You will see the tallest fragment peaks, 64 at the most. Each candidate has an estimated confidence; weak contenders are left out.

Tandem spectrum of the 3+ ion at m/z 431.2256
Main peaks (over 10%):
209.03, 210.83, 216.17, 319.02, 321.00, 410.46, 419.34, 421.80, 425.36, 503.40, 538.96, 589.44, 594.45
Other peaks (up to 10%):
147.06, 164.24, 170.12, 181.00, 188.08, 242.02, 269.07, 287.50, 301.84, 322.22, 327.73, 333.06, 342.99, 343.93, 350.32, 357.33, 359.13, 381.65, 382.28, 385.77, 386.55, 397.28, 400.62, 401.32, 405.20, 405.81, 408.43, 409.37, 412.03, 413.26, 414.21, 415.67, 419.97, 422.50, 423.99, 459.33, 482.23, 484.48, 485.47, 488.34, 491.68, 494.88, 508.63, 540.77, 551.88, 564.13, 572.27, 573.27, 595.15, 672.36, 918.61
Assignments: 147.06 [y1 +K]; 357.33 [y3 +PL]; 672.36 [y6 +EDA]; 405.20 [y7^2 +H]; 503.40 [y9^2 +PV]; 538.96 [y10^2 +A]; 589.44 [y11^2 +T]; 216.17 [b2 +NT]; 573.27 [b11^2]; 410.46 [y4-H2O]; 269.07 [b3-H2O]; 188.08 [a2]; 425.36 [precursor-H2O^3]
Proposed sequence: NTAPVHEDAPLK
Certainty: 98%
Precursor mass error: -1.4 ppm | Explained intensity: 47% | Neutral mass: 1290.655 Da | Stretches of unproven order: P4-V5, E7-A9, P10-L11

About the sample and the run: Sample origin: Oncorhynchus mykiss. Cleaved with trypsin. Which instrument and fragmentation? LTQ Orbitrap Elite and CID. Fragment masses are of low resolution, good to about 0.5 m/z.